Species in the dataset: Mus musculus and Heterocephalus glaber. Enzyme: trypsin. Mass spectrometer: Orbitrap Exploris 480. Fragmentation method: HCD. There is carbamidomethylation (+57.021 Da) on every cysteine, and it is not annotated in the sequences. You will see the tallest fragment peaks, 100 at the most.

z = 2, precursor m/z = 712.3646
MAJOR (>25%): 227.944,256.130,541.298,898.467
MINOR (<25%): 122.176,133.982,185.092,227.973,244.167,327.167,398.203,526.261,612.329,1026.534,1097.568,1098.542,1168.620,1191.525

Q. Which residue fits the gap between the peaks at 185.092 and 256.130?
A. The spacing of 71.038 matches alanine (A), whose residue mass is 71.037.

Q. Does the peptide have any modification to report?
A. None.

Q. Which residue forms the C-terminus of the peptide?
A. K = lysine.

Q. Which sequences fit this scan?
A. SPAAAQGSAAAPAEPK (prob. 0.99)

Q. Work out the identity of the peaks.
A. 244.167 -> y2 +PK, 541.298 -> y5 +PAE, 612.329 -> y6 +A, 898.467 -> y10, 1026.534 -> y11 +Q, 1097.568 -> y12 +A, 185.092 -> b2 +SP, 256.130 -> b3 +A, 327.167 -> b4 +A, 398.203 -> b5 +A, 526.261 -> b6 +Q

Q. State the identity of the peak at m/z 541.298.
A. That peak, m/z 541.298, is y5: the last 5 residues (PAEPK), charge 1+.

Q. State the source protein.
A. Ubiquilin-2 (GW7_11020, G5C131, Heterocephalus glaber), residues 16 to 31 (shared; other genes: 1).

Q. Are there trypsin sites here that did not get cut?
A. No missed cleavages.

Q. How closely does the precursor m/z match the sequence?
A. By calculation the m/z is 712.3624, which means an error of +3.0 ppm.